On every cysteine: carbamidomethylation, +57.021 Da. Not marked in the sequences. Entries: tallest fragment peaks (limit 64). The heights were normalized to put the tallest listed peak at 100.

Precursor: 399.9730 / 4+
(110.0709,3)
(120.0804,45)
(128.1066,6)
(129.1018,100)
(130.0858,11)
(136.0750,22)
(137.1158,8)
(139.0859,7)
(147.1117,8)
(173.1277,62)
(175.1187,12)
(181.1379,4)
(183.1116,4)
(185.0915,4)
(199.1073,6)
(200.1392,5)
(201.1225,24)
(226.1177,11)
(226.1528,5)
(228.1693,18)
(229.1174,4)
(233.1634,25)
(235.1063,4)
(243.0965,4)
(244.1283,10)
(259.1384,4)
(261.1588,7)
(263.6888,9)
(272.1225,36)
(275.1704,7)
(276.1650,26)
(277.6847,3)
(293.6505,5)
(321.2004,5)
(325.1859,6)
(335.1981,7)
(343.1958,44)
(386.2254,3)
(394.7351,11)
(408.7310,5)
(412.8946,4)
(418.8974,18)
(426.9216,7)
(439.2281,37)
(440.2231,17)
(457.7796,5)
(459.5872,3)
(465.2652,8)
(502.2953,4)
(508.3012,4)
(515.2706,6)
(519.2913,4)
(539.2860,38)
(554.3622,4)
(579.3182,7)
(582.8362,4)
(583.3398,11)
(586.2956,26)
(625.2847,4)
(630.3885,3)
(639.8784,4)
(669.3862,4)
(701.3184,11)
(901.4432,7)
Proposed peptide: VKDPKKSLDFYTR (almost certain)
Molecular formula: C73H117N19O21; Share of listed intensity explained: 36%; Bonds covered: 10 of 12; Source protein: Lactoylglutathione lyase (GLO1, Q04760); Taxon: Homo sapiens; Neutral mass: 1595.863 Da
Fragment annotation: 175.1187 -> y(1) +R, 276.1650 -> y(2) +T, 439.2281 -> y(3) +Y, 586.2956 -> y(4) +F, 293.6505 -> y(4)²⁺, 701.3184 -> y(5) +D, 901.4432 -> y(7) +SL, 515.2706 -> y(8)²⁺ +K, 579.3182 -> y(9)²⁺ +K, 418.8974 -> y(10)³⁺ +P, 228.1693 -> b(2) +VK, 343.1958 -> b(3) +D, 259.1384 -> y(2)-NH3, 325.1859 -> b(3)-H2O, 554.3622 -> internal-PKKSL, 669.3862 -> internal-PKKSLD, 120.0804 -> imm(F), 136.0750 -> imm(Y)

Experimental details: organism=Homo sapiens. Experimental condition: material: cell lysate; method: SILAC, Q Exactive; silac pair: MCF-10A vs MCF-7. Proteolysis: trypsin. The data were collected using HCD fragmentation.